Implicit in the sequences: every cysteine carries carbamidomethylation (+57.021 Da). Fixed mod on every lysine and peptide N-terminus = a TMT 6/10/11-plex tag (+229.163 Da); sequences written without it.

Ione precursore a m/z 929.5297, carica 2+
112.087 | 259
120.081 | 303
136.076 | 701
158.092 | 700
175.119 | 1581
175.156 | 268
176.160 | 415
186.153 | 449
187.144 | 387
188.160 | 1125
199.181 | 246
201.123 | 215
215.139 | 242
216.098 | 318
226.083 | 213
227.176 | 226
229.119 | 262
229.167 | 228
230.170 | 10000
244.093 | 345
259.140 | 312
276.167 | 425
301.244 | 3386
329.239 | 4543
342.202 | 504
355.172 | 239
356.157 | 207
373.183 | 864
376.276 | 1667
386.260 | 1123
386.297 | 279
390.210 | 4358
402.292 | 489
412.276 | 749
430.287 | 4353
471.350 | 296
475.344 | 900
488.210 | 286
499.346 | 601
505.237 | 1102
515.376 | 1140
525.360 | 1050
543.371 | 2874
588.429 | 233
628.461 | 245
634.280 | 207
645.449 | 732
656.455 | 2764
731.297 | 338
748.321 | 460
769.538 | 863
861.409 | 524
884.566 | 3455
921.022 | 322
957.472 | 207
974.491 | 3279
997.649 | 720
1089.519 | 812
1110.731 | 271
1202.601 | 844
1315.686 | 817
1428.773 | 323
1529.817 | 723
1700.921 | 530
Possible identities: {"VTILLDLLNEDNTR": 0.99}
Formula: C78[13C]4H141N20[15N]O27
Precursor mass error: +2.1 ppm
Matched intensity: 85%
Cleavages seen: 13 of 13
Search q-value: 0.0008
Species: Mus musculus
Residues whose order the peaks leave open: none
Annotation:
- y_1, 175.119
- y_2, 276.167
- y_3, 390.210
- y_4, 505.237
- y_5, 634.280
- y_6, 748.321
- y_7, 861.409
- y_8, 974.491
- y_9, 1089.519
- y_10, 1202.601
- y_11, 1315.686
- y_12, 1428.773
- y_13, 1529.817
- b_1, 329.239
- b_2, 430.287
- b_3, 543.371
- b_4, 656.455
- b_5, 769.538
- b_6, 884.566
- b_7, 997.649
- b_8, 1110.731
- y_1-NH3, 158.092
- y_2-NH3, 259.140
- y_3-NH3, 373.183
- y_4-NH3, 488.210
- y_6-NH3, 731.297
- y_8-NH3, 957.472
- b_2-H2O, 412.276
- b_3-H2O, 525.360
- a_1, 301.244
- a_2, 402.292
- a_3, 515.376
- a_4, 628.461
- p-NH3 2+, 921.022
- TI-CO internal, 187.144
- IL-CO internal, 199.181
- LD-CO internal, 201.123
- TI internal, 215.139
- NT internal, 216.098
- NE-H2O internal, 226.083
- IL internal, 227.176
- LD internal, 229.119
- NE internal, 244.093
- LLD internal, 342.202
- immonium R-NH3, 112.087
- cleaved tag, 230.170

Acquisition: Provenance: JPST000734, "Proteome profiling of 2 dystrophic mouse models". Organism of origin: Mus musculus. Proteolysis was carried out with trypsin. Data were collected with HCD fragmentation on Q Exactive.